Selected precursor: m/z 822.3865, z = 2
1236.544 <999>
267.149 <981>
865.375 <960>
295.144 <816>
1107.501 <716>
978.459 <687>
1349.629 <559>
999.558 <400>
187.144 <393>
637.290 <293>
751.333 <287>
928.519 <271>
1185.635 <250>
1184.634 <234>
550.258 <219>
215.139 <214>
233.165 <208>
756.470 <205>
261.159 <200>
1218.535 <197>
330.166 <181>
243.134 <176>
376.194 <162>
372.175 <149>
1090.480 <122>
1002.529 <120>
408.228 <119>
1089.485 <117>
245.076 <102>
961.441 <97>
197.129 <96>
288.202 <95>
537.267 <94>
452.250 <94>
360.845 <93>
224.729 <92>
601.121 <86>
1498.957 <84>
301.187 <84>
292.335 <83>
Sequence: FFIEELNNSSSGSGR
Conf.: very high, 99%
Mods: none; Calculated mass: 1642.7587 Da; Precursor error: -0.2 ppm; Share of listed intensity explained: 74%; Bond coverage: 9 of 14; Measured neutral mass: 1642.758 Da; Stretches of unproven order: G12-R15
Assignments:
1236.544 <999> [y(12)]
267.149 <981> [a(2)]
865.375 <960> [y(9)]
295.144 <816> [b(2)]
1107.501 <716> [y(11)]
978.459 <687> [y(10)]
1349.629 <559> [y(13)]
999.558 <400> [unassigned]
187.144 <393> [unassigned]
637.290 <293> [y(7)]
751.333 <287> [y(8)]
928.519 <271> [unassigned]
1185.635 <250> [unassigned]
1184.634 <234> [unassigned]
550.258 <219> [y(6)]
215.139 <214> [IE-CO internal]
233.165 <208> [FI-CO internal]
756.470 <205> [unassigned]
261.159 <200> [FI internal]
1218.535 <197> [y(12)-H2O]
330.166 <181> [unassigned]
243.134 <176> [IE internal]
376.194 <162> [y(4)]
372.175 <149> [IEE internal]
1090.480 <122> [y(11)-NH3]
1002.529 <120> [unassigned]
408.228 <119> [b(3)]
1089.485 <117> [y(11)-H2O]
245.076 <102> [unassigned]
961.441 <97> [y(10)-NH3]
197.129 <96> [unassigned]
288.202 <95> [unassigned]
537.267 <94> [b(4)]
452.250 <94> [unassigned]
360.845 <93> [unassigned]
224.729 <92> [unassigned]
601.121 <86> [unassigned]
1498.957 <84> [unassigned]
301.187 <84> [unassigned]
292.335 <83> [unassigned]

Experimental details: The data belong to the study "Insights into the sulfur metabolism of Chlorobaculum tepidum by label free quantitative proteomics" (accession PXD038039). The sample under study is from Chlorobaculum tepidum TLS. Sample details: material: whole cell lysate; time: 40 hours post incubation. Proteolytic enzyme: trypsin. The spectra were recorded with HCD fragmentation.